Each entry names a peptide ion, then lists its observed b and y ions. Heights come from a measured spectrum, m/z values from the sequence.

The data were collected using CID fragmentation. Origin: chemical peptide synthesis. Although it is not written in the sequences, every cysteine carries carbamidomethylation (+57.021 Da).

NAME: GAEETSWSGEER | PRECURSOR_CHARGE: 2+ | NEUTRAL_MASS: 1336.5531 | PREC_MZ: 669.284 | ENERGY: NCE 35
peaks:
258.108 [0.05] (b3)
304.162 [0.14] (y2)
387.151 [0.11] (b4)
433.204 [0.09] (y3)
488.199 [0.23] (b5)
490.226 [0.60] (y4)
540.733 [0.05] (y9++)
575.231 [0.22] (b6)
577.258 [1.00] (y5)
605.255 [0.18] (y10++)
761.310 [0.29] (b7)
763.337 [0.73] (y6)
848.342 [0.21] (b8)
850.369 [0.80] (y7)
905.364 [0.03] (b9)
951.417 [0.48] (y8)
1034.406 [0.08] (b10)
1080.459 [0.17] (y9)
1163.449 [0.04] (b11)
1209.502 [0.02] (y10)
//

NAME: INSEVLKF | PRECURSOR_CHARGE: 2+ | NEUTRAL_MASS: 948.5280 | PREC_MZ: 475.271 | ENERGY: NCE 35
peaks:
166.086 [0.33] (y1)
228.134 [0.36] (b2)
294.181 [0.40] (y2)
315.166 [0.06] (b3)
361.708 [0.03] (y6++)
392.732 [0.13] (b7++)
407.265 [0.19] (y3)
418.729 [0.14] (y7++)
444.209 [0.09] (b4)
506.334 [0.17] (y4)
543.277 [0.15] (b5)
635.376 [0.12] (y5)
656.361 [0.41] (b6)
722.408 [1.00] (y6)
784.456 [0.49] (b7)
836.451 [0.22] (y7)
//

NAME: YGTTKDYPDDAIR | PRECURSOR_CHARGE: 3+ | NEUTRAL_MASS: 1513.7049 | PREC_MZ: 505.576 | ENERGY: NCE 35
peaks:
175.119 [0.03] (y1)
221.092 [0.14] (b2)
276.145 [0.02] (b5++)
288.203 [0.08] (y2)
322.140 [0.05] (b3)
333.658 [0.02] (b6++)
343.677 [1.00] (y6++)
359.240 [0.14] (y3)
415.190 [0.10] (b7++)
423.187 [0.03] (b4)
425.209 [0.11] (y7++)
463.716 [0.08] (b8++)
474.267 [0.32] (y4)
482.722 [0.05] (y8++)
521.230 [0.05] (b9++)
546.770 [0.08] (y9++)
551.282 [0.02] (b5)
578.743 [0.05] (b10++)
589.294 [0.44] (y5)
597.293 [0.27] (y10++)
647.817 [0.79] (y11++)
666.309 [0.10] (b6)
676.328 [0.54] (y12++)
686.347 [0.30] (y6)
829.373 [0.27] (b7)
//

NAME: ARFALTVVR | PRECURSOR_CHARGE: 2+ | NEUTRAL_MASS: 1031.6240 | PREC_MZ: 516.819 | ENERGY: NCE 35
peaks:
175.119 [0.42] (y1)
228.146 [0.17] (b2)
274.187 [0.07] (y2)
330.695 [0.05] (b6++)
373.256 [0.13] (y3)
375.214 [0.05] (b3)
380.229 [0.03] (b7++)
403.250 [0.04] (y7++)
429.763 [0.04] (b8++)
446.251 [0.07] (b4)
474.303 [0.44] (y4)
481.301 [0.10] (y8++)
559.335 [0.11] (b5)
587.388 [0.38] (y5)
658.425 [0.50] (y6)
660.383 [0.23] (b6)
759.451 [0.62] (b7)
805.493 [1.00] (y7)
858.520 [0.62] (b8)
//

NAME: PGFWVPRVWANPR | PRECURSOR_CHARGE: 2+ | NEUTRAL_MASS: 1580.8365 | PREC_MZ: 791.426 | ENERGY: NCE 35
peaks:
272.172 [0.39] (y2)
302.150 [0.50] (b3)
371.703 [0.07] (y6++)
386.215 [0.29] (y3)
420.729 [0.07] (b7++)
449.754 [0.07] (y7++)
457.252 [0.14] (y4)
470.264 [0.14] (b8++)
488.229 [1.00] (b4)
498.280 [0.46] (y8++)
547.815 [0.18] (y9++)
563.303 [0.11] (b9++)
587.298 [0.75] (b5)
598.822 [0.18] (b10++)
640.854 [0.29] (y10++)
643.331 [0.46] (y5)
655.843 [0.86] (b11++)
684.350 [0.18] (b6)
704.370 [0.21] (b12++)
714.388 [0.46] (y11++)
742.399 [0.82] (y6)
840.452 [0.29] (b7)
898.501 [0.14] (y7)
939.520 [0.11] (b8)
995.553 [0.43] (y8)
1094.622 [0.07] (y9)
1125.599 [0.21] (b9)
1196.636 [0.25] (b10)
1310.679 [1.00] (b11)
1407.732 [0.18] (b12)
//

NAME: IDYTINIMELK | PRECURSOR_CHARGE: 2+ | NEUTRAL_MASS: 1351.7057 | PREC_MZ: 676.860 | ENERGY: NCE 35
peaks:
229.118 [0.08] (b2)
260.197 [0.25] (y2)
374.207 [0.08] (y6++)
389.239 [0.46] (y3)
392.182 [0.12] (b3)
493.229 [0.21] (b4)
520.280 [1.00] (y4)
562.805 [0.21] (y9++)
606.313 [0.25] (b5)
620.318 [0.33] (y10++)
633.364 [0.58] (y5)
720.356 [0.25] (b6)
747.407 [0.50] (y6)
833.440 [0.29] (b7)
860.491 [0.25] (y7)
961.539 [0.25] (y8)
964.481 [0.38] (b8)
1093.523 [0.29] (b9)
1124.602 [0.38] (y9)
1206.608 [0.21] (b10)
1239.629 [0.46] (y10)
//

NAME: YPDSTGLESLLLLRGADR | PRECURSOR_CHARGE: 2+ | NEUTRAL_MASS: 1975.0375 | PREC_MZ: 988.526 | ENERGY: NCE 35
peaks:
418.204 [0.05] (y4)
513.825 [0.01] (y9++)
557.341 [0.09] (y10++)
621.862 [0.01] (y11++)
678.404 [0.02] (y12++)
706.915 [0.04] (y13++)
757.438 [0.03] (y14++)
779.927 [0.01] (b14++)
800.954 [1.00] (y15++)
843.957 [0.01] (b16++)
858.468 [0.75] (y16++)
863.378 [0.04] (b8)
901.470 [0.04] (b17++)
906.994 [0.04] (y17++)
913.558 [0.03] (y8)
1113.674 [0.04] (y10)
1558.848 [0.04] (b14)
1801.933 [0.22] (b17)
//

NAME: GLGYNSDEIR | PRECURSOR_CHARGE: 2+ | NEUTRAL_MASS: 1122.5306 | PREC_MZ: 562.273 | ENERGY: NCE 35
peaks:
171.113 [0.08] (b2)
175.119 [0.06] (y1)
228.134 [0.10] (b3)
288.203 [0.16] (y2)
367.177 [0.02] (y6++)
391.198 [0.17] (b4)
417.246 [0.12] (y3)
448.709 [0.10] (y7++)
477.220 [0.45] (y8++)
505.241 [0.09] (b5)
532.273 [0.19] (y4)
533.762 [0.10] (y9++)
592.273 [0.02] (b6)
619.305 [0.47] (y5)
707.299 [0.05] (b7)
733.348 [1.00] (y6)
836.342 [0.07] (b8)
896.411 [0.20] (y7)
949.426 [0.08] (b9)
953.432 [0.87] (y8)
//

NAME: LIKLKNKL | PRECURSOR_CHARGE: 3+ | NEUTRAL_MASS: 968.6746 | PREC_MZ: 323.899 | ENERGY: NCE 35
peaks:
227.175 [0.05] (b2)
298.728 [0.03] (b5++)
308.213 [0.05] (y5++)
355.270 [0.01] (b3)
372.261 [0.77] (y6++)
374.240 [0.02] (y3)
419.797 [0.15] (b7++)
428.803 [1.00] (y7++)
502.335 [0.02] (y4)
615.419 [0.04] (y5)
//

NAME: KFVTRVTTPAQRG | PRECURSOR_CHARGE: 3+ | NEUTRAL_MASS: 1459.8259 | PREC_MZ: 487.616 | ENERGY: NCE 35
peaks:
264.648 [0.06] (y5++)
315.172 [0.01] (y6++)
416.756 [0.02] (b7++)
431.236 [0.03] (y4)
467.279 [0.11] (b8++)
476.287 [0.15] (b4)
528.289 [0.12] (y5)
543.804 [0.10] (y10++)
551.324 [0.01] (b10++)
593.339 [0.38] (y11++)
615.354 [0.01] (b11++)
629.337 [0.04] (y6)
666.873 [1.00] (y12++)
693.404 [0.05] (b12++)
730.384 [0.01] (y7)
//

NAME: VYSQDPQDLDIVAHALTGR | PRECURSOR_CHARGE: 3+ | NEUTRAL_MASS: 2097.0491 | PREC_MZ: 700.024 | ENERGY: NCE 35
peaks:
263.139 [0.05] (b2)
350.171 [0.02] (b3)
412.741 [0.01] (y8++)
446.272 [0.02] (y4)
469.283 [0.02] (y9++)
478.230 [0.01] (b4)
517.309 [0.01] (y5)
526.796 [0.02] (y10++)
583.338 [0.04] (y11++)
593.257 [0.06] (b5)
640.852 [0.02] (y12++)
654.368 [0.03] (y6)
725.405 [0.02] (y7)
753.407 [0.49] (y14++)
810.921 [0.29] (y15++)
824.474 [0.01] (y8)
874.950 [0.10] (y16++)
918.466 [1.00] (y17++)
999.998 [0.06] (y18++)
//

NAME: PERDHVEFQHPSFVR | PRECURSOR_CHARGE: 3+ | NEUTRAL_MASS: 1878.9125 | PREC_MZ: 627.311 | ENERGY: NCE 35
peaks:
227.103 [0.02] (b2)
249.619 [0.02] (b4++)
274.187 [0.01] (y2)
303.174 [0.03] (y5++)
318.148 [0.02] (b5++)
367.683 [0.06] (b6++)
371.703 [0.06] (y6++)
383.204 [0.02] (b3)
421.256 [0.03] (y3)
432.204 [0.10] (b7++)
498.231 [0.12] (b4)
505.738 [0.11] (b8++)
508.288 [0.05] (y4)
509.267 [0.12] (y8++)
569.767 [0.17] (b9++)
573.788 [0.07] (y9++)
605.341 [1.00] (y5)
635.290 [0.05] (b5)
638.297 [0.13] (b10++)
691.852 [0.06] (y11++)
730.339 [0.02] (b12++)
734.358 [0.08] (b6)
742.399 [0.23] (y6)
749.365 [0.04] (y12++)
803.873 [0.01] (b13++)
827.416 [0.02] (y13++)
853.408 [0.08] (b14++)
863.401 [0.14] (b7)
870.458 [0.05] (y7)
1010.469 [0.05] (b8)
1017.526 [0.04] (y8)
1138.528 [0.15] (b9)
1146.569 [0.02] (y9)
1275.587 [0.01] (b10)
//

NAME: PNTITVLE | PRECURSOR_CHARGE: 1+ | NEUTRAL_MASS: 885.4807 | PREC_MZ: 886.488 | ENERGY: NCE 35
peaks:
313.151 [0.09] (b3)
426.235 [0.09] (b4)
461.261 [0.04] (y4)
527.282 [0.19] (b5)
574.345 [0.03] (y5)
626.351 [0.64] (b6)
675.392 [0.03] (y6)
739.435 [1.00] (b7)
789.435 [0.02] (y7)
//

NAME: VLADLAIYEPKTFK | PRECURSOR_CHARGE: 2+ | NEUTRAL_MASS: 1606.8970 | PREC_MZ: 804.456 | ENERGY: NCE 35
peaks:
284.197 [0.04] (b3)
294.181 [0.03] (y2)
395.229 [0.07] (y3)
399.224 [0.11] (b4)
456.745 [0.02] (y7++)
512.308 [0.15] (b5)
513.287 [0.06] (y8++)
523.324 [0.02] (y4)
548.805 [0.03] (y9++)
583.345 [0.31] (b6)
605.348 [0.07] (y10++)
620.377 [0.49] (y5)
662.861 [0.11] (y11++)
696.429 [0.22] (b7)
698.380 [0.42] (y12++)
731.403 [0.10] (b13++)
749.419 [0.28] (y6)
754.922 [0.05] (y13++)
859.492 [0.10] (b8)
912.483 [1.00] (y7)
988.535 [0.13] (b9)
1025.567 [0.62] (y8)
1096.604 [0.62] (y9)
1209.688 [0.13] (y10)
1213.683 [0.01] (b11)
1314.730 [0.05] (b12)
1324.715 [0.04] (y11)
1395.752 [0.08] (y12)
1461.799 [0.05] (b13)
//